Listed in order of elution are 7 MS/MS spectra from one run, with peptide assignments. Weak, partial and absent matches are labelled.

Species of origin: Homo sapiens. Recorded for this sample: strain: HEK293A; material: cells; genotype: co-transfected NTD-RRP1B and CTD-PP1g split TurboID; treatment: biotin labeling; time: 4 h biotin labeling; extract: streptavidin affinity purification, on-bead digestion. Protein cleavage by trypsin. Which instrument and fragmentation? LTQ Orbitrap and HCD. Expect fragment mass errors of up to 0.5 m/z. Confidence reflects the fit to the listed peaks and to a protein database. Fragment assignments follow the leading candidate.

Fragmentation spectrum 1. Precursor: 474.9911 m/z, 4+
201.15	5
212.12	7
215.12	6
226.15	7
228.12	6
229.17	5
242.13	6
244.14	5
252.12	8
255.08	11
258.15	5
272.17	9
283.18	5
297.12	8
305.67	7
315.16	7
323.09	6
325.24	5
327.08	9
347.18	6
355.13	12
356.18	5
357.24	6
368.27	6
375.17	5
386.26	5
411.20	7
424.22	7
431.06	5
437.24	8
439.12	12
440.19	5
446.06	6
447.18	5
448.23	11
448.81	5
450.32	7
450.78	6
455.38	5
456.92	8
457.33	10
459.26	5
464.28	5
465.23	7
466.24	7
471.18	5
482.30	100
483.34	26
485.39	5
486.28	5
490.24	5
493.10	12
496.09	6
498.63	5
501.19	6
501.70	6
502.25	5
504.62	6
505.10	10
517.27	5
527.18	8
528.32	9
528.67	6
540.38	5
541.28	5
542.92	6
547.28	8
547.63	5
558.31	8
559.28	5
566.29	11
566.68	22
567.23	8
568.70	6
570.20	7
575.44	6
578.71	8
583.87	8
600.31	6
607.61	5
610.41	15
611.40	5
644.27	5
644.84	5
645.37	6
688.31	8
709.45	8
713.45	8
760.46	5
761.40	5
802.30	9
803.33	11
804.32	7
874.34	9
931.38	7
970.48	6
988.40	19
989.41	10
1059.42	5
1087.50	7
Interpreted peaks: y2 +PR (272.17); y4 +PL (482.30); y5 +K (610.41); y6 +V (709.45); y8²⁺ +GE (448.23); y14³⁺ (528.32); y15³⁺ +G (547.28); y16³⁺ +G (566.68); b2 +EA (201.15); b3 +G (258.15); b5 +GA (386.26); b11 (1059.42); y2-NH3 (255.08); b4-H2O (297.12); y4 iso1 (483.34); y5 iso1 (611.40)
Call: EAGGASREEN[Deamidated]GEVKPLPR
Estimated probability: 0.85
Next best: EAGGASR[Deamidated]EENGEVKPLPR, probability 0.05
The peaks do not settle the modification site.
Molecular formula: C78H129N25O30 | Error: +0.8 ppm | Cleavages seen: 10 of 17 | Protein: Lysine-specific demethylase RSBN1L (RSBN1L, Q6PCB5) | Observed mass: 1895.935 Da | Residues whose order the peaks leave open: E1-A2, S6-N10, P15-L16, P17-R18

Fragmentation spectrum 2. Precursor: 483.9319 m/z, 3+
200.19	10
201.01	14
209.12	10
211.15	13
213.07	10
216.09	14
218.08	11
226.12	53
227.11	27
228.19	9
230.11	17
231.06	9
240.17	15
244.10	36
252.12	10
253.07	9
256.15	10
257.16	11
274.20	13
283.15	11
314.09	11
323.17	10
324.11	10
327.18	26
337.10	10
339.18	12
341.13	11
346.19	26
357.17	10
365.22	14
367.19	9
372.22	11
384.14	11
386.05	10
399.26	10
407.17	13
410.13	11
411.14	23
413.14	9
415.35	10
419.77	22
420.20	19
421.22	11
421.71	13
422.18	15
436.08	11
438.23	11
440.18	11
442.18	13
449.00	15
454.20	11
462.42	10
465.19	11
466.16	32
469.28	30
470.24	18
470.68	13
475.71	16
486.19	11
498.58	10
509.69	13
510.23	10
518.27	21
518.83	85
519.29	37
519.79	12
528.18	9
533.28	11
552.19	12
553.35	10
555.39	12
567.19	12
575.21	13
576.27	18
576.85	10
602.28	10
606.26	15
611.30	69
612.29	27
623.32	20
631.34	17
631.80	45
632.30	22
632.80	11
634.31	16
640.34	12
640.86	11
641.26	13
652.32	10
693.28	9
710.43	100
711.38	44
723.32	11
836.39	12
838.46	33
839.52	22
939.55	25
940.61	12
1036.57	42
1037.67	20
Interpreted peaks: y2 +VR (274.20); y5 +EAH (611.30); y6 +V (710.43); y7 +K (838.46); y7²⁺ (419.77); y8 +T (939.55); y9 +P (1036.57); y9²⁺ (518.83); y10²⁺ +D (576.27); y11²⁺ +Q (640.34); y2-NH3 (257.16); y2-H2O or b5²⁺ (256.15); y6 iso1 (711.38); y8 iso1 (940.61); y9 iso1 (1037.67)
Call: AVQDPTKVEAHVR
Estimated probability: 0.99
Molecular formula: C62H104N20O20 | Error: +0.2 ppm | Cleavages seen: 8 of 12 | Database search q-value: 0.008 | Protein: U4/U6 small nuclear ribonucleoprotein Prp3 (PRPF3, O43395) | Observed mass: 1448.774 Da | Residues whose order the peaks leave open: A1-V2, E9-H11, V12-R13

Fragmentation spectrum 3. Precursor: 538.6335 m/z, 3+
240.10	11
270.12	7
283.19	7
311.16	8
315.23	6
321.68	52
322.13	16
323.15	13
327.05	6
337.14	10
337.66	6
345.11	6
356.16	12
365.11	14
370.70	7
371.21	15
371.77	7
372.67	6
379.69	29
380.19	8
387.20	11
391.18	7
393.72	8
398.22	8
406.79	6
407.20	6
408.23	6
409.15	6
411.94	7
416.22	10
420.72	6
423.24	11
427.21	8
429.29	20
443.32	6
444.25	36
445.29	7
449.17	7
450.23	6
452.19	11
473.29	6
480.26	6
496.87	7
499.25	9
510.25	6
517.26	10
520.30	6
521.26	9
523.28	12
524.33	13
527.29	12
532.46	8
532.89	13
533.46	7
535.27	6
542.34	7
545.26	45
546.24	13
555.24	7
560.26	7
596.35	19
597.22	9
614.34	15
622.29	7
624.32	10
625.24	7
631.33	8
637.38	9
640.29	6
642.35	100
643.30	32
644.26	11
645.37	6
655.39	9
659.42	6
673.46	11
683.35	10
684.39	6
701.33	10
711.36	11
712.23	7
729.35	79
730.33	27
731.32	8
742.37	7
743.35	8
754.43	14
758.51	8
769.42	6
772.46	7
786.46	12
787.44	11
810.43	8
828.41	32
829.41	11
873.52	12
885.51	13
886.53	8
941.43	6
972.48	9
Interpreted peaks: y3 +PS[Formyl]R (387.20); y4 +G (444.25); y5 +T (545.26); y6 +P (642.35); y6²⁺ (321.68); y7 +S (729.35); y7²⁺ (365.11); y8 +V (828.41); y9 +L (941.43); y14²⁺ (743.35); b3 +KTD (345.11); b4 +K (473.29); b5 +S (560.26); b6 +I (673.46); b7 +L (786.46); b7²⁺ (393.72); b8 +V (885.51); b8²⁺ (443.32); b9 +S (972.48); b10²⁺ +P (535.27); b12²⁺ +TG (614.34); y4-NH3 (427.21); y5-H2O (527.29); y6-H2O (624.32); b6-H2O (655.39); b14-H2O²⁺ or y7-H2O (711.36); prec-H2O³⁺ (532.89); y5 iso1 (546.24); y6 iso1 (643.30); y7 iso1 (730.33); y8 iso1 (829.41); b8 iso1 (886.53)
Call: KTDKSILVSPTGPS[Formyl]R
Estimated probability: 0.85
Next best: something else, probability 0.15
Molecular formula: C69H120N20O24 | Error: +0.1 ppm | Cleavages seen: 11 of 14 | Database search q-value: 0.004 | Protein: Ribosomal RNA processing protein 1 homolog B (RRP1B, Q14684) | Observed mass: 1612.879 Da | Residues whose order the peaks leave open: T2-D3, P13-R15

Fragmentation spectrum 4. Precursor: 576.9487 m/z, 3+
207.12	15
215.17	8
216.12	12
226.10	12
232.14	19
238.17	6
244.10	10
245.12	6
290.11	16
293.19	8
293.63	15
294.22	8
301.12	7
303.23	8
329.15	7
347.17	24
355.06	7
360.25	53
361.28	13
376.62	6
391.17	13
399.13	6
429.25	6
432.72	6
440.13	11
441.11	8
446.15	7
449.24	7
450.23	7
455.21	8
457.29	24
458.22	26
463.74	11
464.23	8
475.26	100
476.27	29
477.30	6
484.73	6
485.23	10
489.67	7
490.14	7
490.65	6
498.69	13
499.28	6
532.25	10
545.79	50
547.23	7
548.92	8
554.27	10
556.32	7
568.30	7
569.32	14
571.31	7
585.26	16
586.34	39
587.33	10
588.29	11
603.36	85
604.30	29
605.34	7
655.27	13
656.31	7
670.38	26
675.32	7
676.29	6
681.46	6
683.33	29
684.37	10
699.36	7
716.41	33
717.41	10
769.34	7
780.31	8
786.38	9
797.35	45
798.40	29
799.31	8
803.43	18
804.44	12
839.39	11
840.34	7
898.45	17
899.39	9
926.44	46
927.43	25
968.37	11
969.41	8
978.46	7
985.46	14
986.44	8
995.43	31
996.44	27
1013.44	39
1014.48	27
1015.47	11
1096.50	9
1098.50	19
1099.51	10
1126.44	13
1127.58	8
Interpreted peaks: y2 +RK (303.23); y3 +G (360.25); y4 +N[Deamidated] (475.26); y4²⁺ (238.17); y5 +Q (603.36); y6 +L (716.41); y7 +S (803.43); y10²⁺ +ENE (588.29); b3 +SFR (391.17); b4 +Y (554.27); b5 +E (683.33); b6 +N (797.35); b7 +E (926.44); b7²⁺ (463.74); b8 +S (1013.44); b9 +L (1126.44); y4-H2O (457.29); y5-NH3 (586.34); y6-NH3 (699.36); y7-NH3 (786.38); b6-NH3 (780.31); b8-H2O (995.43); a2 (207.12); a6 (769.34); y3 iso1 (361.28); y4 iso1 (476.27); y5-NH3 iso1 (587.33); y5 iso1 (604.30); b5 iso1 (684.37); y6 iso1 (717.41); b6 iso1 (798.40); y7 iso1 (804.44); b7 iso1 (927.43); b8 iso1 (1014.48); b9 iso1 (1127.58)
Call: SFRYENESLQN[Deamidated]GRK
Estimated probability: 0.80
Next best: SFRYENESLQNGR[Deamidated]K, probability 0.10
The peaks do not settle the modification site.
Protein: Proliferation marker protein Ki-67 (MKI67, P46013) | Observed mass: 1727.824 Da

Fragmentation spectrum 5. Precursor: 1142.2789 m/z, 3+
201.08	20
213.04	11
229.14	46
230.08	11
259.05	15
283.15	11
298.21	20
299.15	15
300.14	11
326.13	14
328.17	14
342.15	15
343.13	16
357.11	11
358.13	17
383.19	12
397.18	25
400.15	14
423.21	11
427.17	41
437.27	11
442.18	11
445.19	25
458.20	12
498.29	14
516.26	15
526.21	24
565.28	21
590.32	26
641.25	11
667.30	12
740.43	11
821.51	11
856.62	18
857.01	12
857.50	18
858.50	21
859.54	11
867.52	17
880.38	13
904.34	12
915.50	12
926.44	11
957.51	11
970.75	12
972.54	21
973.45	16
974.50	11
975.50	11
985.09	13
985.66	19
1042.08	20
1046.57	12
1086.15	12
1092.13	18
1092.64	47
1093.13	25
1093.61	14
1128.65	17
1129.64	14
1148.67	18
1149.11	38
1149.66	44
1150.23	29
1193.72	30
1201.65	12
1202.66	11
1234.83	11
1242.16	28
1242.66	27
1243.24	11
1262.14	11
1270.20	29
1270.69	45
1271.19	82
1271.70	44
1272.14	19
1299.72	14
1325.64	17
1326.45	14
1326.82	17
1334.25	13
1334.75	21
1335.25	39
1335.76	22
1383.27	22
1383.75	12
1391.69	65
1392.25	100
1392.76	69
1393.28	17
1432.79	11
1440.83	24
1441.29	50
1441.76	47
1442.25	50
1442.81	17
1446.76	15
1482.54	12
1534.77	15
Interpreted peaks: none
Call: no peptide assigned
Observed mass: 3423.815 Da

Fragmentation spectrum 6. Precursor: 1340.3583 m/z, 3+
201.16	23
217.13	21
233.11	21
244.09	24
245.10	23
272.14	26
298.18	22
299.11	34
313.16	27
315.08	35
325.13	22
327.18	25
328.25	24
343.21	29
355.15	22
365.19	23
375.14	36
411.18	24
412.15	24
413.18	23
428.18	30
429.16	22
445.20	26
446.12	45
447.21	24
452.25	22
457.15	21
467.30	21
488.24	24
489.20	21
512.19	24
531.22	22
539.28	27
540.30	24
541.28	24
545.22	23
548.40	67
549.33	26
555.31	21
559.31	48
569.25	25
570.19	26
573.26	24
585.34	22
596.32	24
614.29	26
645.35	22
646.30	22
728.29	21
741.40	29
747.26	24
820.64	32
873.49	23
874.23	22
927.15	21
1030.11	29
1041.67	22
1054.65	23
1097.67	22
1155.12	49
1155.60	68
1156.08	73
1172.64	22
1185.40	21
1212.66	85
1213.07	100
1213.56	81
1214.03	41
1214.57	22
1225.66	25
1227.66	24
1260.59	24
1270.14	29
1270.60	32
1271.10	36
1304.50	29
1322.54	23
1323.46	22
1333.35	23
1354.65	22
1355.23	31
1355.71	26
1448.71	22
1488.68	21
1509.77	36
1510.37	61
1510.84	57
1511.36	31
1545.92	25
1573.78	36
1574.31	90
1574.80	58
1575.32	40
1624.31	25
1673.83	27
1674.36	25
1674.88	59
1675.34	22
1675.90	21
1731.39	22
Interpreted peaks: y4 (548.40); y11 (1225.66); y12 +E (1354.65); y14 +GV (1510.84); y15²⁺ +E (820.64); y19²⁺ (1054.65); y22²⁺ +SGG (1155.12); y23²⁺ +D (1213.07); y24²⁺ +N[Deamidated] (1270.60); y26²⁺ +GL (1355.23); y29²⁺ +PVI (1509.77); y31²⁺ +GA (1573.78); y33²⁺ +TV (1673.83); b4 (488.24); b5 +A (559.31); b11 (1097.67); y5-H2O (645.35); b5-H2O (541.28); a2 (217.13); y4 iso1 (549.33)
Call: IMDQAITVGAPVIGLN[Deamidated]DSGGARIQEGVESLAGYADIFLR isolated at M+1
Estimated probability: 0.85
Next best: IMDQAITVGAPVIGLNDSGGARIQ[Deamidated]EGVESLAGYADIFLR isolated at M+1, probability 0.05
Molecular formula: C176H285N47O58S | Cleavages seen: 16 of 38 | Protein: Propionyl-CoA carboxylase beta chain, mitochondrial (PCCB, P05166) | Observed mass: 4018.053 Da (M+1 peak) | Residues whose order the peaks leave open: I1-Q4, T7-V8, G9-A10, V12-I13, G14-L15, S18-G20, A21-Q24, G26-V27, S29-D35, I36-R39

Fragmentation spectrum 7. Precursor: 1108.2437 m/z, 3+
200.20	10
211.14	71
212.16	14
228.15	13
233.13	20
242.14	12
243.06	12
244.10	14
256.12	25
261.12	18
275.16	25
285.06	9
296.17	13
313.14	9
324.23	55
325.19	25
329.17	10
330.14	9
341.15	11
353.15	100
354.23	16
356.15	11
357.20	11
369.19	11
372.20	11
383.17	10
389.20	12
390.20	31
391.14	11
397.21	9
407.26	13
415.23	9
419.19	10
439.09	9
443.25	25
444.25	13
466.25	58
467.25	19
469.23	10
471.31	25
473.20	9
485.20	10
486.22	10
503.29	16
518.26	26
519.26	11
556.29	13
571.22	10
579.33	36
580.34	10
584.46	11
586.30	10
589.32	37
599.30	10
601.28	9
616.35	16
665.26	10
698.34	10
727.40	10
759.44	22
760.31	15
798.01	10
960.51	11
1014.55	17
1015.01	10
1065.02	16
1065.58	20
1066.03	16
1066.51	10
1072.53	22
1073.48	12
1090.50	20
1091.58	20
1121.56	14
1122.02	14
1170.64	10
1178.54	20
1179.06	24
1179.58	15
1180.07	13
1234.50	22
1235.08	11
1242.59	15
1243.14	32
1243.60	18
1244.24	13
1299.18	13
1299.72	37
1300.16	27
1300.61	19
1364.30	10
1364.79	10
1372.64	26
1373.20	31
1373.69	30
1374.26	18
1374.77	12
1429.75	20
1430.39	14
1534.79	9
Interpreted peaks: y3 +GAK (275.16); y4 +D (390.20); y5 +K (518.26); y6 +A (589.32); y8 +GI (759.44); y19²⁺ (1014.55); y20²⁺ +T (1065.02); y21²⁺ +I (1122.02); y22²⁺ +N (1179.06); y23²⁺ +Q (1242.59); y24²⁺ +L (1299.18); y25²⁺ +F (1372.64); y28²⁺ +PLL (1534.79); b2 +[Formyl]-NI (256.12); b3 +P (353.15); b4 +L (466.25); b5 +L (579.33); y4-H2O (372.20); a2 (228.15); b3 iso1 (354.23); y4 iso1 (391.14); b4 iso1 (467.25); y5 iso1 (519.26); b5 iso1 (580.34)
Call: [Formyl]-NIPLLFLQNITGFMVGREYEAEGIAKDGAK
Estimated probability: 0.90
Molecular formula: C150H236N38O45S | Error: +0.8 ppm | Cleavages seen: 15 of 29 | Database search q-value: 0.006 | Protein: Methylcrotonoyl-CoA carboxylase beta chain, mitochondrial (MCCC2, Q9HCC0) | Observed mass: 3321.709 Da | Residues whose order the peaks leave open: N1-I2, G12-E22, G23-I24, G28-K30